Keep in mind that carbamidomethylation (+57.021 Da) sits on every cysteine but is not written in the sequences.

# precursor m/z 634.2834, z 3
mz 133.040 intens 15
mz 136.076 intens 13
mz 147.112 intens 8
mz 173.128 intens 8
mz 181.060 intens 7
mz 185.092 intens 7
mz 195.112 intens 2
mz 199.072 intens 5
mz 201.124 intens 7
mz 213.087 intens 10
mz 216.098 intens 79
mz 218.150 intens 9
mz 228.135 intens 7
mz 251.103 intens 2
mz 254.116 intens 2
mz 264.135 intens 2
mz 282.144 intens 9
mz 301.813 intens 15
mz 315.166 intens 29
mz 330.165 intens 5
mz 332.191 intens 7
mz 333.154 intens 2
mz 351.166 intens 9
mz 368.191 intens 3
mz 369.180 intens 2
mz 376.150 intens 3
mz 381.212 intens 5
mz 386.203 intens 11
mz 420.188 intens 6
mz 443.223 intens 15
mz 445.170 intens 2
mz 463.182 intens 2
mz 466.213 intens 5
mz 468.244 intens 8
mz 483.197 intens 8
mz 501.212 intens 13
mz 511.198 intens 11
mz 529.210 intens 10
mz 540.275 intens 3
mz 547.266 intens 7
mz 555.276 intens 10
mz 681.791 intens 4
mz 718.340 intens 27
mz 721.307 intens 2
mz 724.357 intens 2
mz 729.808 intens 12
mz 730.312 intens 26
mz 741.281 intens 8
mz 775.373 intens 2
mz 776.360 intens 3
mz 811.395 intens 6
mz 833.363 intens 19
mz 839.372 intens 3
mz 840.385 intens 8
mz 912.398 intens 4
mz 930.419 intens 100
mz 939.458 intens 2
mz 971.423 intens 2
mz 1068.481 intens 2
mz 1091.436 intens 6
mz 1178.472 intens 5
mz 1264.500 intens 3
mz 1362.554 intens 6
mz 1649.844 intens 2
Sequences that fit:
1. SQVQPPSSCPDYSSYAK	secure
Mods: only the fixed ones | Chemical formula: C81H121N21O30S | Monoisotopic mass: 1899.8309 Da | Intensity explained: 67% | Bond coverage: 15 of 16 | Organism: Sordaria macrospora | Termini: one end was not made by the enzyme | Order taken from the database: S1-Q2
Marked peaks: 147.112 (y1), 218.150 (y2), 381.212 (y3), 468.244 (y4), 555.276 (y5), 718.340 (y6), 833.363 (y7), 930.419 (y8), 1264.500 (y11), 729.808 (y13^2+), 216.098 (b2), 315.166 (b3), 443.223 (b4), 540.275 (b5), 724.357 (b7), 811.395 (b8), 971.423 (b9), 1068.481 (b10), 201.124 (y2-NH3), 912.398 (y8-H2O), 721.307 (y13-NH3^2+), 199.072 (b2-NH3), 185.092 (PS internal), 195.112 (PP internal), 213.087 (PD internal), 228.135 (QV internal), 251.103 (YS internal), 264.135 (PPS-H2O internal), 282.144 (PPS internal), 376.150 (PDY internal), 463.182 (PDYS internal), 529.210 (PPSSC internal), 136.076 (immonium Y)

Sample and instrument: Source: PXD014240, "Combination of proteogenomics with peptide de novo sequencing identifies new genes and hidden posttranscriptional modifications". Origin (species): Sordaria macrospora. Experimental condition: strain: R19027 (wild type); genotype: wild type; genome: PRJNA391581; material: mycelium; time: 7 days; medium: BMM liquid medium; method: trypsin digestion, pH 8. The digest was prepared with trypsin.